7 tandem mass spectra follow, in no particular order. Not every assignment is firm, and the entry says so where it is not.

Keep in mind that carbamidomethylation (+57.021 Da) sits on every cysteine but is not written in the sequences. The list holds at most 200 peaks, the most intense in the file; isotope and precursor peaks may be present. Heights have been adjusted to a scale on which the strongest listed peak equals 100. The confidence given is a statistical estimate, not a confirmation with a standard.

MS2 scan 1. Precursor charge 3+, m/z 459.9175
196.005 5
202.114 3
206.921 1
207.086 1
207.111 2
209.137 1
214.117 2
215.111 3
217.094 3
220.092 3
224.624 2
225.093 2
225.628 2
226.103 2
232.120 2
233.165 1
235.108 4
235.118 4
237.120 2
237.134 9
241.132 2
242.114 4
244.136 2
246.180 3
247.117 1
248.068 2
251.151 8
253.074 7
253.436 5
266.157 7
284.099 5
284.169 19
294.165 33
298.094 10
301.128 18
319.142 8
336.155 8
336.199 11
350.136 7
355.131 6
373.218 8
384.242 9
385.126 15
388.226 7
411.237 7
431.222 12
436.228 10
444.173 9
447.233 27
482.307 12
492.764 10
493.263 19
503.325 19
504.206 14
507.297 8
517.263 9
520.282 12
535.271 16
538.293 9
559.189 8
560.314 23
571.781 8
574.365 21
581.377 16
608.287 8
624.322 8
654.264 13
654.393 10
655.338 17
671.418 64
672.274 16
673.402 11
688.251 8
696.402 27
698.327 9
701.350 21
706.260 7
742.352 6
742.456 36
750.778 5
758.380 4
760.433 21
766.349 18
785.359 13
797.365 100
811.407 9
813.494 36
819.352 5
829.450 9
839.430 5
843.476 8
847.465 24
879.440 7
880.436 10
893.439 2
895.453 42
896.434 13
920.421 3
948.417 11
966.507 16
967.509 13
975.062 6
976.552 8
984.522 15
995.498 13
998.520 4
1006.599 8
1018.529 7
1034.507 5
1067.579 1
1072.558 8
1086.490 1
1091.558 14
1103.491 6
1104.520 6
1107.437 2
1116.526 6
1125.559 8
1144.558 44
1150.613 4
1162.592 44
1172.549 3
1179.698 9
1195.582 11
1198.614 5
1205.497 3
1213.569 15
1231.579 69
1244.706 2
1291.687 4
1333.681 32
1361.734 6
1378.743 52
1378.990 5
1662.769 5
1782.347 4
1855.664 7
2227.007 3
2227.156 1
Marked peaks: 246.180 is y2; 482.307 is y4; 581.377 is y5; 696.402 is y6; 843.476 is y7; 294.165 is b2; 224.624 is b4^2+; 535.271 is b5; 797.365 is b7; 896.434 is b8; 995.498 is b9; 517.263 is b5-H2O; 967.509 is a9
What it could be:
- RHPGSFDVVHVK	98%
Mods: none
Error: -0.5 ppm
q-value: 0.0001
Observed mass: 1376.731 Da

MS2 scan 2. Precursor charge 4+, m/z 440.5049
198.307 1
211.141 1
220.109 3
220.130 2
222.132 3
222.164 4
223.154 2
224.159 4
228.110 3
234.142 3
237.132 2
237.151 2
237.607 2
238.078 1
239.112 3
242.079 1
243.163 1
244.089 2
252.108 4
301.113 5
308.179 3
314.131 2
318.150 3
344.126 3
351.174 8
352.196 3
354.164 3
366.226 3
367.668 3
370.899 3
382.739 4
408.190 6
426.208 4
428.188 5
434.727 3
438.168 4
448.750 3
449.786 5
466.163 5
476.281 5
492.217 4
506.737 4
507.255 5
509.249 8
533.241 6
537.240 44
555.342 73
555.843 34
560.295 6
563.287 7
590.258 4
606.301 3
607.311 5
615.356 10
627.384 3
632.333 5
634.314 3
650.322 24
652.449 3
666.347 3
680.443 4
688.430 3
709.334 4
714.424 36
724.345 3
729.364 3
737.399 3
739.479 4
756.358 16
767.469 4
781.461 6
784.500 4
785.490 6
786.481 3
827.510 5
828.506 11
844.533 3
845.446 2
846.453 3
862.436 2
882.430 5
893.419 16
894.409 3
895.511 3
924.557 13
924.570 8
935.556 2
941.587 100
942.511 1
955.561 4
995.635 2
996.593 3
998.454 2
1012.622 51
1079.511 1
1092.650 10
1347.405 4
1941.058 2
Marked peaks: nothing assigned
What it could be: unknown
Observed mass: 1757.990 Da

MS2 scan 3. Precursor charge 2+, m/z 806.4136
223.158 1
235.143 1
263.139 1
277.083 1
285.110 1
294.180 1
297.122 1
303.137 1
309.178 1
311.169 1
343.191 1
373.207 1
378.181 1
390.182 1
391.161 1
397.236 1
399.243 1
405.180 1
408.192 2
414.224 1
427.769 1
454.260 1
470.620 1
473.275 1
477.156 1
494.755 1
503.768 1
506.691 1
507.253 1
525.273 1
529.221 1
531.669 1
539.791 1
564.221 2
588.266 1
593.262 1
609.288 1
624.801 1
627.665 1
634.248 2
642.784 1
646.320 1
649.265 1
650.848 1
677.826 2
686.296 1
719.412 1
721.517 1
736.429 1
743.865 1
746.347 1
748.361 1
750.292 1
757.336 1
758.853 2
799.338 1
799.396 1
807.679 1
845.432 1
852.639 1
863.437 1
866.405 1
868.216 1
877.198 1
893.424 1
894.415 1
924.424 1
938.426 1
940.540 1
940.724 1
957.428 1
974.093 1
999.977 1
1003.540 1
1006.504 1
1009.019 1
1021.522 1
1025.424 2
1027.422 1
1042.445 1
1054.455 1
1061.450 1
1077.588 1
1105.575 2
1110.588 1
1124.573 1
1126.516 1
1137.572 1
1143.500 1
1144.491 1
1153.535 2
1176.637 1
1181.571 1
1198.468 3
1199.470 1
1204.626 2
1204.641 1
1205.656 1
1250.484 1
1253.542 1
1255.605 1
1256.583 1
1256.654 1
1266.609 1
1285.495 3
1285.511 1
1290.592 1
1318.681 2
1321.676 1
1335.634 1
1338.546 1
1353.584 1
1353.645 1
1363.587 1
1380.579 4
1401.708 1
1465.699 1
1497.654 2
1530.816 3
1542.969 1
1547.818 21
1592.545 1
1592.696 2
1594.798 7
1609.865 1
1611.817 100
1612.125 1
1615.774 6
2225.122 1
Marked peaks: 408.192 is y3; 507.253 is y4; 719.412 is y6; 1003.540 is y8; 609.288 is b4; 746.347 is b5; 893.424 is b6; 1006.504 is b7; 1105.575 is b8; 1204.626 is b9; 1318.681 is b10; 1465.699 is b11; 390.182 is y3-H2O; 391.161 is y3-NH3; 494.755 is b7-H2O^2+; 650.848 is b10-H2O^2+; 1176.637 is a9; 1611.817 is precursor
What it could be:
- REWHHFLVVNM(ox)K	85%
Mods: oxidation on M11
Error: -0.8 ppm
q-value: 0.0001
Observed mass: 1610.813 Da

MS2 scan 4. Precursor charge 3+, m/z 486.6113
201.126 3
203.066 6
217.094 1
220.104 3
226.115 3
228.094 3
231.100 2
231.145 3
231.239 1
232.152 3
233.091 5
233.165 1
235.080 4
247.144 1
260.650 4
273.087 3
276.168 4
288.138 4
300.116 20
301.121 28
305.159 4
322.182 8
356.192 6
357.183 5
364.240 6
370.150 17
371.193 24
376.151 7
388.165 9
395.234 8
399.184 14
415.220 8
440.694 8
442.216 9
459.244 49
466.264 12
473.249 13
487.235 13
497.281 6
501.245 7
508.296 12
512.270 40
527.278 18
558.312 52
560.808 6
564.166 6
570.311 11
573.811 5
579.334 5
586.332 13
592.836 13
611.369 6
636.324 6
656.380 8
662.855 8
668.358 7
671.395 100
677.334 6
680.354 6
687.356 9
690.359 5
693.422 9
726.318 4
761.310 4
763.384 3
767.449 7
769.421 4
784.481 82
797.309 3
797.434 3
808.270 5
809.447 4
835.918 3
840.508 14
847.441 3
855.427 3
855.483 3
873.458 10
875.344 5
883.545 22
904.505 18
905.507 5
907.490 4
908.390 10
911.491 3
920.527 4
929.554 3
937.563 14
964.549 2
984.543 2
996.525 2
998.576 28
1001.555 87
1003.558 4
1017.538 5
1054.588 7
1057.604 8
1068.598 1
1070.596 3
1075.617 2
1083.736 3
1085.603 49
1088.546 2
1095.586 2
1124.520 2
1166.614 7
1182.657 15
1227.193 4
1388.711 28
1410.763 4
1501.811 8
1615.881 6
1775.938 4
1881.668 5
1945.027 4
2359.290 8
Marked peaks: 322.182 is y2; 459.244 is y3; 558.312 is y4; 671.395 is y5; 784.481 is y6; 883.545 is y7; 998.576 is y8; 1085.603 is y9; 1182.657 is y10; 276.168 is b2; 305.159 is y2-NH3; 442.216 is y3-NH3; 767.449 is y6-NH3; 356.192 is b3-NH3; 769.421 is b7-H2O; 300.116 is int(PSD); 399.184 is int(PSDV); 497.281 is int(LVHF); 512.270 is int(PSDVL)
What it could be:
- FKPSDVLLVHFR	99%
Mods: none
Error: -4.8 ppm
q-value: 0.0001
Observed mass: 1456.812 Da

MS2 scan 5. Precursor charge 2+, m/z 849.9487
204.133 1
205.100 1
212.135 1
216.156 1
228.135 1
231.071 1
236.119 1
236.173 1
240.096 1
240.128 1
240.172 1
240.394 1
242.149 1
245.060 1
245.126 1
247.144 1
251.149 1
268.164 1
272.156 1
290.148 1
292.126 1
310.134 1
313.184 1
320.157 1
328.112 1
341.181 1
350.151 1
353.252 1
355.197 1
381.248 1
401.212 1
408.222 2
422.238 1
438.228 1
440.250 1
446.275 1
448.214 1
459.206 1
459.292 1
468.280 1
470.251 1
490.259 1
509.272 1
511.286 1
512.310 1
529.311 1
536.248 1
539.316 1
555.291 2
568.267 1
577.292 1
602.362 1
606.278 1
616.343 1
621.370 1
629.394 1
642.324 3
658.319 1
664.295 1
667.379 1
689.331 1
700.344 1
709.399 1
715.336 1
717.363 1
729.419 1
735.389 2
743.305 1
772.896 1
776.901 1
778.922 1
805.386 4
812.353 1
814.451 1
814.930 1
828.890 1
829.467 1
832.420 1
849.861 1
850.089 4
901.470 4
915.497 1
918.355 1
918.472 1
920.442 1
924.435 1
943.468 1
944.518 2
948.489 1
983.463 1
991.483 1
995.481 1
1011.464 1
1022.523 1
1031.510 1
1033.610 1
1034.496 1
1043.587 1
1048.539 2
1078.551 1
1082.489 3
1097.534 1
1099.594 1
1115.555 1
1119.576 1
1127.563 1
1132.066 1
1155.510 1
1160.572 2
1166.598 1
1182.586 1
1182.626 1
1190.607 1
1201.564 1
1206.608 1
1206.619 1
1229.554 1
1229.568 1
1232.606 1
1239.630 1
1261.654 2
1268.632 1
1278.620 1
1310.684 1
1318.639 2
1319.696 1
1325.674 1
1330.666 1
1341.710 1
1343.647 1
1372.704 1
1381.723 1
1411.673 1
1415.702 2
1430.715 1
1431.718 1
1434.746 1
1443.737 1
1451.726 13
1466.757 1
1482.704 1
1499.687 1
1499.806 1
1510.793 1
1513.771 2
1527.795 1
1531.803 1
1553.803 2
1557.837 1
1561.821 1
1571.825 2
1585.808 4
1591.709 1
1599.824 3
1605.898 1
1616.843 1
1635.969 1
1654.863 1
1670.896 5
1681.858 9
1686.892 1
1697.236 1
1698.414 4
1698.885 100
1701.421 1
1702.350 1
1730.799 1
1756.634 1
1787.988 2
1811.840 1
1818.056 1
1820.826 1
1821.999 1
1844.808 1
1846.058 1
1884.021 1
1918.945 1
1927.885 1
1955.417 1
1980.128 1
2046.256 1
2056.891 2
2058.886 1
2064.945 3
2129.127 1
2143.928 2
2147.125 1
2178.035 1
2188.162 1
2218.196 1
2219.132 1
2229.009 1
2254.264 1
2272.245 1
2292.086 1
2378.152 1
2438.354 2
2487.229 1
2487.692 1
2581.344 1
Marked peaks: 204.133 is y2; 408.222 is y4; 555.291 is y5; 642.324 is y6; 805.386 is y7; 918.472 is y8; 1160.572 is y10; 1318.639 is y12; 268.164 is b3; 381.248 is b4; 468.280 is b5; 539.316 is b6; 667.379 is b7; 1127.563 is b11-NH3; 1330.666 is b13-H2O; 240.172 is a3; 353.252 is a4; 1698.885 is precursor
What it could be:
- PGIISAQNIYSFGFGK	90%
Mods: none
Error: +3.0 ppm
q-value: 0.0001
Observed mass: 1697.883 Da

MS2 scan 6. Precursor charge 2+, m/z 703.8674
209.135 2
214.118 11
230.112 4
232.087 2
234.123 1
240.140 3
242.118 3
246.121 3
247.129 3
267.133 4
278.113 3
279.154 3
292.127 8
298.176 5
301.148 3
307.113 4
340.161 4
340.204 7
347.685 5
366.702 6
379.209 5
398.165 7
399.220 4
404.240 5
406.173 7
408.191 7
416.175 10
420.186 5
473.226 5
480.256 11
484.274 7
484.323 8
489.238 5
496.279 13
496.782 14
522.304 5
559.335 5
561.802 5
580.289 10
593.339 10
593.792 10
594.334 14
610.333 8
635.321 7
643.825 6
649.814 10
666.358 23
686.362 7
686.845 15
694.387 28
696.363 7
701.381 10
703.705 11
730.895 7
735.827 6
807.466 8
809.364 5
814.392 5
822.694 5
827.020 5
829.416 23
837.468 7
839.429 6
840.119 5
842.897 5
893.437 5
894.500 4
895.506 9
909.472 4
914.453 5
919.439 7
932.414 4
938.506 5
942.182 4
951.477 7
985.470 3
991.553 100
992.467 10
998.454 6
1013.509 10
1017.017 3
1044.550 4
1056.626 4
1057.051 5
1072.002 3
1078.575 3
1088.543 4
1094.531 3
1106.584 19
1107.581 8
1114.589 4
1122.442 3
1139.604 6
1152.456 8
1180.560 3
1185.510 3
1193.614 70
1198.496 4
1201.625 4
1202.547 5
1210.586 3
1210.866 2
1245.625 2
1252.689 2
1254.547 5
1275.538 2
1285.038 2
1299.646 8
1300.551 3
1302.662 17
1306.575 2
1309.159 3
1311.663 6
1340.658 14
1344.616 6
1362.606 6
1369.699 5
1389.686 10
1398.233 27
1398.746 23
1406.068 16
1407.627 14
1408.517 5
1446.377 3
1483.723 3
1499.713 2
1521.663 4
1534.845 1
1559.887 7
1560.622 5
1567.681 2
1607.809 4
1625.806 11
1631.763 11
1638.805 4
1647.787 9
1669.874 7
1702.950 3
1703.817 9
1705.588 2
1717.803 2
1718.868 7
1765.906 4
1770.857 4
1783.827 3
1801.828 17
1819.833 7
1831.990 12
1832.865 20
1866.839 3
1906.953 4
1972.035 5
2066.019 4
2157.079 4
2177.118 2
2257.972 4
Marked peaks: 379.209 is y3; 480.256 is y4; 593.339 is y5; 694.387 is y6; 807.466 is y7; 404.240 is y7^2+; 894.500 is y8; 991.553 is y9; 496.279 is y9^2+; 1106.584 is y10; 1193.614 is y11; 214.118 is b2; 301.148 is b3; 416.175 is b4; 814.392 is b8; 398.165 is b4-H2O; 909.472 is b9-H2O; 298.176 is int(PSL); 399.220 is int(PSLT); 496.782 is y9^2+ isotope; 1107.581 is y10 isotope
What it could be:
- NVSDPSLTITFGR	99%
Mods: none
Error: +0.1 ppm
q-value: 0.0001
Observed mass: 1405.720 Da

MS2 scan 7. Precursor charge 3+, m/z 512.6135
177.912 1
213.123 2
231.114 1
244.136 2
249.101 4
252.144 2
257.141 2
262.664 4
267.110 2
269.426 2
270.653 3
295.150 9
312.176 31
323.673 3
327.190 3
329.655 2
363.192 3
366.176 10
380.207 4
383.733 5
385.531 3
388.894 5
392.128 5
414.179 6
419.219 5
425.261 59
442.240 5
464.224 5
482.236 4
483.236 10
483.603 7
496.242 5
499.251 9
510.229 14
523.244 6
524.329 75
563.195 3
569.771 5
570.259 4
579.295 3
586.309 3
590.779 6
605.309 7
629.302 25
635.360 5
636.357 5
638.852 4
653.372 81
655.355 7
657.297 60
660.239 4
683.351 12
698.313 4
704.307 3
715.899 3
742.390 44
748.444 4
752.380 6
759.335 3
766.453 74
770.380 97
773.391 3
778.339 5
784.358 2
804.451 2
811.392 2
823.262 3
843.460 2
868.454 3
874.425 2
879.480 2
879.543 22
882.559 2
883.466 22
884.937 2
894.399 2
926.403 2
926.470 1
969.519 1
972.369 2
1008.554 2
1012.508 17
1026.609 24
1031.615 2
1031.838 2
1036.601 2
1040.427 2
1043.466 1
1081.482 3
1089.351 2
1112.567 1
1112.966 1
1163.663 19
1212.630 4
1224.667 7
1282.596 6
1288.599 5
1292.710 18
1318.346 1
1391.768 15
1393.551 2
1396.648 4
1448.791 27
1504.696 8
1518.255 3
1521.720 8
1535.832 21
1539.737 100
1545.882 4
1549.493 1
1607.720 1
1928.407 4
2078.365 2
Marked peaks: 312.176 is y2; 425.261 is y3; 524.329 is y4; 262.664 is y4^2+; 653.372 is y5; 327.190 is y5^2+; 766.453 is y6; 383.733 is y6^2+; 879.543 is y7; 1026.609 is y8; 1163.663 is y9; 1292.710 is y10; 1391.768 is y11; 1448.791 is y12; 483.603 is y12^3+; 510.229 is b5; 657.297 is b6; 770.380 is b7; 883.466 is b8; 442.240 is b8^2+; 1012.508 is b9; 1224.667 is b11; 295.150 is y2-NH3; 635.360 is y5-H2O; 748.444 is y6-H2O; 715.899 is y12-H2O^2+; 482.236 is a5; 629.302 is a6; 742.390 is a7; 1535.832 is precursor; 267.110 is int(EH); 366.176 is int(VEH); 414.179 is int(EHF)
What it could be:
- SGVEHFILEVIHR	99%
Mods: none
Error: -4.5 ppm
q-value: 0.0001
Observed mass: 1534.819 Da

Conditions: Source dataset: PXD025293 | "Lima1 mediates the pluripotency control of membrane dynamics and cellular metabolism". Taxon: Mus musculus. The study examines the role of Lima1 in mouse embryos and pluripotent stem cells, including its control by the naive pluripotency circuit and its function in membrane blebbing and mitochondrial energetics. This proteomics dataset identifies potential Lima1 interactors by proximity-dependent biotinylation followed by enrichment of biotinylated peptides. The proteins underwent trypsin digestion. The peptides were measured on timsTOF Pro. Multiply charged fragments may be listed at their singly charged m/z, since the data were charge-deconvoluted.